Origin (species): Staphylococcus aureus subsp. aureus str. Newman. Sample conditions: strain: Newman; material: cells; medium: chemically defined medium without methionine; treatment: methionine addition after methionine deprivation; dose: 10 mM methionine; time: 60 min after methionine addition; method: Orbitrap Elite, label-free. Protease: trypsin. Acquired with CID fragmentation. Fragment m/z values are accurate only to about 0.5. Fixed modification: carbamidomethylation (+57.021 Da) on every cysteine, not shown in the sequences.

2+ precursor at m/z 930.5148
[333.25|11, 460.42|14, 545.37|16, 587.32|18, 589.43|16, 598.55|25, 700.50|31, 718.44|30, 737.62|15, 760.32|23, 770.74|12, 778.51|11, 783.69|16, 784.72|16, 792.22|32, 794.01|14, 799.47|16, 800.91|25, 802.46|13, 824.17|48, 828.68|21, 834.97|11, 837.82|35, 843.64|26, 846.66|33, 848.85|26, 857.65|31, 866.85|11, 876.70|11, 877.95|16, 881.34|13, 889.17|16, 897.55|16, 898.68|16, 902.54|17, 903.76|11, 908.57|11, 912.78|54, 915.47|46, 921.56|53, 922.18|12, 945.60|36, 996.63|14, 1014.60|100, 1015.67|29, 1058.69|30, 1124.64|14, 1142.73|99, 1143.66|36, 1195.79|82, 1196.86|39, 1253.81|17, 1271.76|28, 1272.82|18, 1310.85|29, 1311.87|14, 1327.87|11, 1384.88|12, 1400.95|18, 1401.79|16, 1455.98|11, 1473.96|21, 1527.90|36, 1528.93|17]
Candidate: VSSIYDHLVKEESLIK [0.90]
Modifications: none; Precursor error: +5.9 ppm; Bond coverage: 13 of 15; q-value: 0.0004; Protein: 6-phosphogluconate dehydrogenase, decarboxylating (NWMN_2201, A0A0H3KID5); Organism: Staphylococcus aureus; Measured neutral mass: 1859.015 Da
Identified fragments: y4 = 460.42; y5 = 589.43; y10(2+) = 598.55; y6-H2O = 700.50; y6 = 718.44; y12(2+) = 737.62; y13(2+) = 794.01; b7 = 802.46; y14(2+) = 837.82; y7 = 846.66; b15(2+) = 857.65; y15(2+) = 881.34; b8-H2O = 897.55; b8 = 915.47; prec-H2O(2+) = 921.56; y8 = 945.60; b9-H2O = 996.63; b9 = 1014.60; b9+i = 1015.67; y9 = 1058.69; b10-H2O = 1124.64; b10 = 1142.73; b10+i = 1143.66; y10 = 1195.79; y10+i = 1196.86; b11-H2O = 1253.81; b11 = 1271.76; b11+i = 1272.82; y11 = 1310.85; y11+i = 1311.87; y12 = 1473.96